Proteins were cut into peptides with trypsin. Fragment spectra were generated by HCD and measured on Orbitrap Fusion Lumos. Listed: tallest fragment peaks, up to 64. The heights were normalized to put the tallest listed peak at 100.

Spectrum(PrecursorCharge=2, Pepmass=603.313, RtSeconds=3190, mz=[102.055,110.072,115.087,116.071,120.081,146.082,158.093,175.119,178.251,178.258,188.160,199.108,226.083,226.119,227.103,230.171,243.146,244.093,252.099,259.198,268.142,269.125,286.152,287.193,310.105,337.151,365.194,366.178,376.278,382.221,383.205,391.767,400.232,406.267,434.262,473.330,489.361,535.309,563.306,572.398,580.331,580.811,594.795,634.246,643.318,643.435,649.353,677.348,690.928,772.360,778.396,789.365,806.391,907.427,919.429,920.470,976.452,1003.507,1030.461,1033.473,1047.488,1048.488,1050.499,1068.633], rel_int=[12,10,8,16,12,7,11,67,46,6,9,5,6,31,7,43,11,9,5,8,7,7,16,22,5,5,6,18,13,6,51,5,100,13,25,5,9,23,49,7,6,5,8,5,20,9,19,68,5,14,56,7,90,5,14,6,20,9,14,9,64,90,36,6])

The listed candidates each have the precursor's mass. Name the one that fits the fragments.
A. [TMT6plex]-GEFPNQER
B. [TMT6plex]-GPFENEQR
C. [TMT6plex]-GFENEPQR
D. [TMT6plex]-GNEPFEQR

C fits best.

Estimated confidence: high, 99%
Ions assigned: 102.06 = imm(E) | 120.08 = imm(F) | 158.09 = y1-NH3 | 175.12 = y1 | 199.11 = int EP-CO | 226.08 = int EN-H2O | 226.12 = int PQ | 227.10 = int EP | 230.17 = cleaved tag | 244.09 = int EN | 259.20 = a1 | 286.15 = y2-NH3 | 287.19 = b1 | 382.22 = y3-H2O | 383.21 = y3-NH3 | 400.23 = y3 | 406.27 = a2 | 434.26 = b2 | 535.31 = a3 | 563.31 = b3 | 594.80 = prec-NH3(2+) | 643.32 = y5 | 649.35 = a4 | 677.35 = b4 | 772.36 = y6 | 778.40 = a5 | 789.37 = b5-NH3 | 806.39 = b5 | 919.43 = y7